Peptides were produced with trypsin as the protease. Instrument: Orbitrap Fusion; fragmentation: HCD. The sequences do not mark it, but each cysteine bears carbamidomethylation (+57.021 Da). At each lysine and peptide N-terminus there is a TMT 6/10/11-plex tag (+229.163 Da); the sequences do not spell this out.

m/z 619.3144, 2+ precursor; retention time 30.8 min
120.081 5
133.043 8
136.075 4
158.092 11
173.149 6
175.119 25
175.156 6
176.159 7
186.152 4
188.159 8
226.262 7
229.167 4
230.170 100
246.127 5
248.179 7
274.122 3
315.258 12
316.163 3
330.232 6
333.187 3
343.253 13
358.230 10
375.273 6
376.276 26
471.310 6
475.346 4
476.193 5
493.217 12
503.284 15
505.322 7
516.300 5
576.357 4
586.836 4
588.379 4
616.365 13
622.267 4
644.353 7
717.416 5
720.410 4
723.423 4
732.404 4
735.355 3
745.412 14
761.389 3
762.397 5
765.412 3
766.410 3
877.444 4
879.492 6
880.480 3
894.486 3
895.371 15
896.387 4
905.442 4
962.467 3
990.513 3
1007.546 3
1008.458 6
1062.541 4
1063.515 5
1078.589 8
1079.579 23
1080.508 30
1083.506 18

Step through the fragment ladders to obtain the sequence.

Neutral mass 1236.614 Da (precursor m/z 619.3144, 2+).

y fragments, read from the C-terminus, starting with one water and one proton (19.018):
y1 175.119: +156.101 = R
y3 333.187: +158.068 = possibly A + S, or G + T
y4 493.217: +160.030 = C(+57.02)
y5 622.267: +129.050 = E
y6 735.355: +113.088 = L/I
y7 895.371: +160.016 = C(+57.02)
Gap from the last y ion to MH+: 342.25 = L/I with the terminal +229.16

From the N-terminus, the b series, with one proton (1.007) as its origin:
b1 343.253: +342.246 = L/I with the terminal +229.16
b2 503.284: +160.031 = C(+57.02)
b3 616.365: +113.081 = L/I
b4 745.412: +129.047 = E
b5 905.442: +160.030 = C(+57.02)
b6 962.467: +57.025 = G
b7 1063.515: +101.048 = T
Step from the final b ion to the whole peptide (MH+ - H2O): 156.10 = R

The spectrum is assigned to ICIECGTR, calculated mass 1236.616 Da. The steps do not tell L from I, so the letters chosen there are not shown by the ladders.

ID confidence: 0.99
Labelled peaks: 175.119 y1+, 333.187 y3+, 493.217 y4+, 622.267 y5+, 735.355 y6+, 895.371 y7+, 343.253 b1+, 503.284 b2+, 616.365 b3+, 745.412 b4+, 905.442 b5+, 962.467 b6+, 1063.515 b7+, 158.092 y1-NH3+, 316.163 y3-NH3+, 476.193 y4-NH3+, 315.258 a1+, 588.379 a3+, 717.416 a4+, 877.444 a5+, 133.043 C(cam) immonium, 230.170 cleaved tag